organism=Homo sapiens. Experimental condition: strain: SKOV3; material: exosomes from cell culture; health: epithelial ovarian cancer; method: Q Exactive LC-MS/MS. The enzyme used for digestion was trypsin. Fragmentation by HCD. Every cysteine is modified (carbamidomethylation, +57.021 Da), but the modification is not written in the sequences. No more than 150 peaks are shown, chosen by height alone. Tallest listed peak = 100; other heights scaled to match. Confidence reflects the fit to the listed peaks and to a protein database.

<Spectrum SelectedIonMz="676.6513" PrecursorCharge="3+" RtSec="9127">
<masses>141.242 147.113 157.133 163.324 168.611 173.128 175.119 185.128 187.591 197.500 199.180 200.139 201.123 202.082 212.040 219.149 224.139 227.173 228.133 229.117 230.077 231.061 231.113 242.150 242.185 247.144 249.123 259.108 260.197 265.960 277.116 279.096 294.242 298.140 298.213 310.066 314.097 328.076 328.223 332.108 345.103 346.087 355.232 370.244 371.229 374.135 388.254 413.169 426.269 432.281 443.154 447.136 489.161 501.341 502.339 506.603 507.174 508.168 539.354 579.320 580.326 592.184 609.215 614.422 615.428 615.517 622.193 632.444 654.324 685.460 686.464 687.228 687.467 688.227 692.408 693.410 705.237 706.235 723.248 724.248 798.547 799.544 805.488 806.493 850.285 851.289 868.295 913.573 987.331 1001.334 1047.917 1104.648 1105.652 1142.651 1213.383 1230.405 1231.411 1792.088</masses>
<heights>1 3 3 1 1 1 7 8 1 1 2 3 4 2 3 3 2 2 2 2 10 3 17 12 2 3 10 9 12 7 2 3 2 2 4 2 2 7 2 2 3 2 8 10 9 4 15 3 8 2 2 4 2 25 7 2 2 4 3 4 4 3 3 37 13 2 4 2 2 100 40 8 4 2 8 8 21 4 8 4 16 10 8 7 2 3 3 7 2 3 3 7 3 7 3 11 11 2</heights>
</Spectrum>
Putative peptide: EFDDDTYDNDIALLQLK (firm)
PTMs: none | Elemental formula: C89H134N20O34 | Theoretical neutral mass: 2026.9371 Da | Error: -2.5 ppm | Intensity explained: 75% | Backbone bonds with an ion: 14 of 16 | Protein: Tissue-type plasminogen activator (PLAT, P00750) | Protein positions: 397-413 | Precursor neutral mass: 2026.932 Da
Fragment annotation: 685.460 y6 | 686.464 y6 isotope | 614.422 y5 | 501.341 y4 | 705.237 b6-H2O | 798.547 y7 | 388.254 y3 | 615.428 y5 isotope | 242.150 internal LQ | 260.197 y2 | 1231.411 b10 isotope | 1230.405 b10 | 370.244 y3-H2O | 249.123 a2 | 799.544 y7 isotope | 230.077 internal DN | 259.108 b2-H2O | 371.229 y3-NH3 | 185.128 internal IA | 426.269 internal ALLQ | 355.232 internal LLQ | 723.248 b6 | 1142.651 y10 | 502.339 y4 isotope | 913.573 y8 | 447.136 internal DDDT | 706.235 b6-H2O isotope | 374.135 b3-H2O | 508.168 internal YDND | 298.213 internal IAL | 724.248 b6 isotope | 201.123 internal DI-CO | 687.467 y6 2nd isotope | 622.193 b5 | 1001.334 b8 | 1213.383 b10-NH3 | 147.113 y1 | 345.103 internal DND | 868.295 b7-H2O | 231.061 internal DD | 279.096 internal YD | 157.133 internal IA-CO | 346.087 internal DDD | 332.108 internal DDT | 507.174 b4 | 229.117 internal DI | 489.161 b4-H2O | 202.082 internal DN-CO | 199.180 internal LL-CO | 277.116 b2 | 314.097 internal DDT-H2O | 242.185 y2-H2O | 227.173 internal LL